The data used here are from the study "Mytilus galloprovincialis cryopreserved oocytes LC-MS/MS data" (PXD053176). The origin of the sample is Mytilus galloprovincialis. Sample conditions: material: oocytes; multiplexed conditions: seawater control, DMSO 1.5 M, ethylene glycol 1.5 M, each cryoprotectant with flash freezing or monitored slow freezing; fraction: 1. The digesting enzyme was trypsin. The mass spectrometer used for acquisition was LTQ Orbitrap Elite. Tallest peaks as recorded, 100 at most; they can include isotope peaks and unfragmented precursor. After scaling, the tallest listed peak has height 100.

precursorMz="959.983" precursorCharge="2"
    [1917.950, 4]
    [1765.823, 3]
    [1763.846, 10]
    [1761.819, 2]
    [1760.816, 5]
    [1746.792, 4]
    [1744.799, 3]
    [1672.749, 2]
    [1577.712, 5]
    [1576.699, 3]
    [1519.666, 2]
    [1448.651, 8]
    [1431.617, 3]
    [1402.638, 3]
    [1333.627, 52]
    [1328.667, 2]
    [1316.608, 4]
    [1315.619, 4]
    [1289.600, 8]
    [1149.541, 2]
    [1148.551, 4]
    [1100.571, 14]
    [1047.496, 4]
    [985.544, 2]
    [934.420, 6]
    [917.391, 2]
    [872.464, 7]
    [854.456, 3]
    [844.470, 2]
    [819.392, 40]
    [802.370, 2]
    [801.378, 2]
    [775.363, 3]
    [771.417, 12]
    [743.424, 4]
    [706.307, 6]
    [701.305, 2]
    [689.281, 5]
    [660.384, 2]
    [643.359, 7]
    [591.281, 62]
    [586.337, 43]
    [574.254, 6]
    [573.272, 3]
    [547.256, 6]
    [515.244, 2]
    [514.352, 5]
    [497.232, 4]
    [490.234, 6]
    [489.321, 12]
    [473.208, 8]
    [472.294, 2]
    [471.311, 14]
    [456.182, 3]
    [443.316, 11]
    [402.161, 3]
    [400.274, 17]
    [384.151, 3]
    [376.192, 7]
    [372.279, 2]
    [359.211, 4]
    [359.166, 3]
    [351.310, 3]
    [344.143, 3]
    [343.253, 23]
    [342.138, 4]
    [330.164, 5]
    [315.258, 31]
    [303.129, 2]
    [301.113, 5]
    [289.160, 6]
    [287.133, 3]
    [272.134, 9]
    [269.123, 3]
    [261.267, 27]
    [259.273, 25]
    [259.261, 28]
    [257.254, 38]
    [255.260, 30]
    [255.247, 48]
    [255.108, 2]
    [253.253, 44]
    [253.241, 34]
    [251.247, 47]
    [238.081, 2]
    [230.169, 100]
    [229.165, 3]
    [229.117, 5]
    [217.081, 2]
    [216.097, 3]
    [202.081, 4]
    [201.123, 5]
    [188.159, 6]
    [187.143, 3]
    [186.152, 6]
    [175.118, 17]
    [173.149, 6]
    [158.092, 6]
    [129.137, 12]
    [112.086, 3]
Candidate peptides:
1. (+229.16)-IGAN(+0.98)GQTIDIDTNSNR 99%
Modified residues: a TMT 6/10/11-plex tag on the N-terminus and deamidation on N4
Molecular formula: C75[13C]4H132N23[15N]O31
Explained intensity: 58%
Bonds covered: 15 of 15
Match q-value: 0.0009
Protein's organism: Mytilus galloprovincialis
Interpreted peaks: y1 at 175.118; y2 at 289.160; y3 at 376.192; y4 at 490.234; y5 at 591.281; y6 at 706.307; y7 at 819.392; y8 at 934.420; y9 at 1047.496; y10 at 1148.551; y12 at 1333.627; y13 at 1448.651; y15 at 1576.699; b1 at 343.253; b2 at 400.274; b3 at 471.311; b4 at 586.337; b5 at 643.359; b6 at 771.417; b7 at 872.464; b8 at 985.544; b9 at 1100.571; y1-NH3 at 158.092; y2-NH3 at 272.134; y3-NH3 at 359.166; y4-NH3 at 473.208; y5-H2O at 573.272; y5-NH3 at 574.254; y6-NH3 at 689.281; y7-H2O at 801.378; y7-NH3 at 802.370; y8-NH3 at 917.391; y9-H2O++ at 515.244; y12-H2O at 1315.619; y13-NH3 at 1431.617; b7-H2O at 854.456; a1 at 315.258; a2 at 372.279; a3 at 443.316; a6 at 743.424; a7 at 844.470; int(ID-CO) at 201.123; int(NS) at 202.081; int(TN) at 216.097; int(DT) at 217.081; int(ID) at 229.117; int(GQT-H2O) at 269.123; int(GQT) at 287.133; int(N(+0.98)GQ) at 301.113; int(TNS) at 303.129; int(TID) at 330.164; int(DID) at 344.143; int(N(+0.98)GQT) at 402.161; imm. R-NH3 at 112.086; tag ion at 230.169; reporter at 129.137; y15 iso1 at 1577.712